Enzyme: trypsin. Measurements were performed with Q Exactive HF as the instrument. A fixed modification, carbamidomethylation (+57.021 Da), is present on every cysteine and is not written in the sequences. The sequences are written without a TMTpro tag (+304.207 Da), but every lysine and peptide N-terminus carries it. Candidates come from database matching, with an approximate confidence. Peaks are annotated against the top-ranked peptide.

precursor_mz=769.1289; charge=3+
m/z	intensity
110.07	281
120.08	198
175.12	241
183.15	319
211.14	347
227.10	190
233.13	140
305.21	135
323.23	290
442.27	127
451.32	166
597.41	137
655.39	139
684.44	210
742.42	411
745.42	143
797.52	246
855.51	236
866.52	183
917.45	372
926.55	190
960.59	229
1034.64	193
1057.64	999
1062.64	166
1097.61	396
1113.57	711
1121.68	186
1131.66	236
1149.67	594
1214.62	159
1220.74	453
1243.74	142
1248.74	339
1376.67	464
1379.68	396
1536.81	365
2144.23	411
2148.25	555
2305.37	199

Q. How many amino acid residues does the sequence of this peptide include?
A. It contains 18 residues.

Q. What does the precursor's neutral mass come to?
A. Multiplying (m/z − 1.00728) by 3 gives a neutral mass of 2304.365 Da.

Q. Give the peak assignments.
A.
ion	m/z
y1 +R	175.12
y5	597.41
y6 +S	684.44
y7 +L	797.52
y8 +Y	960.59
y9 +P	1057.64
y11 +SV	1243.74
b5	866.52
b7 +PV	1062.64
b8 +S	1149.67
b9 +V	1248.74
b3-NH3	655.39
b8-H2O	1131.66
a7	1034.64
a8	1121.68
a9	1220.74
p	2305.37
cleaved tag	305.21

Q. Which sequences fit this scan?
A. RPNPPPVSVPYLSPLVLR
Confidence: very high, 99%

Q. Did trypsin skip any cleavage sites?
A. No missed cleavages.

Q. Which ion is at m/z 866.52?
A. m/z: 866.52 | Ion: b5 | Description: the first 5 residues (RPNPP), charge 1+

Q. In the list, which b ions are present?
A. b5, b7, b8 and b9.

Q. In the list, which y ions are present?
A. y1, y5, y6, y7, y8, y9 and y11.